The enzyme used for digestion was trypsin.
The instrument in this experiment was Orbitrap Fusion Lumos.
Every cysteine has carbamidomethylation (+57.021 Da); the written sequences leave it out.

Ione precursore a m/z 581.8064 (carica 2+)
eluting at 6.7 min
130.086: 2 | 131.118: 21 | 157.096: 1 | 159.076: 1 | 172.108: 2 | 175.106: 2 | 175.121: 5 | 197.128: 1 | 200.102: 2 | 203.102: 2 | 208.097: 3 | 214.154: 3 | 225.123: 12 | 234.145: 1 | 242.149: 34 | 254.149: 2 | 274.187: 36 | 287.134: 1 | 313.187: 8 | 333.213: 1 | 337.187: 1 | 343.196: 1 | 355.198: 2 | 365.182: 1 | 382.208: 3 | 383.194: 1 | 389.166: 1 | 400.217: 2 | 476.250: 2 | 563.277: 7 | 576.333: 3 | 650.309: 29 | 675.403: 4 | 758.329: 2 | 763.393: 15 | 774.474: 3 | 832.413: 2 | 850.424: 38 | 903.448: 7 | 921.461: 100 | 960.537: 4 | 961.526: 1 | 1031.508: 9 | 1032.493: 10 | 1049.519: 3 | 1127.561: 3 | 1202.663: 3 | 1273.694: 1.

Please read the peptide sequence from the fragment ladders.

With m/z 581.8064 and charge 2+, the precursor has a neutral mass of 1161.598 Da.

Series: y; read from: C-terminus; start: water plus a proton (19.018):
y1 175.121: +156.103 = R
y2 274.187: +99.066 = V
y4 476.250: +202.063 = maybe A + M, or D + S; order not shown
y5 563.277: +87.027 = S
y6 650.309: +87.032 = S
y7 763.393: +113.084 = L/I
y8 850.424: +87.031 = S
y9 921.461: +71.037 = A
y10 1049.519: +128.058 = Q
The last y ion falls 113.09 short of MH+, which corresponds to L/I

b series, read from the N-terminus, starting from a proton (1.007):
b2 242.149: +241.142 = maybe L/I + Q; order not shown
b3 313.187: +71.038 = A
b4 400.217: +87.030 = S

Sequence with mass gaps: LQASLSS[gap 202.063]VR. Each L may be isoleucine.

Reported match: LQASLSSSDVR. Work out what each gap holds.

- SD: calculated 202.059, observed 202.063
Its calculated mass is 1161.599 Da, and the precursor gives 1161.598.

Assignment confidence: high, 99%
Matched peaks: 159.076 is internal AS, 172.108 is internal QA-CO, 175.121 is y1, 200.102 is internal QA, 214.154 is a2, 225.123 is b2-NH3, 242.149 is b2, 274.187 is y2, 287.134 is internal QAS, 313.187 is b3, 383.194 is b4-NH3, 389.166 is internal SSDV, 400.217 is b4, 476.250 is y4, 563.277 is y5, 650.309 is y6, 763.393 is y7, 832.413 is y8-H2O, 850.424 is y8, 903.448 is y9-H2O, 921.461 is y9, 1031.508 is y10-H2O, 1032.493 is y10-NH3, 1049.519 is y10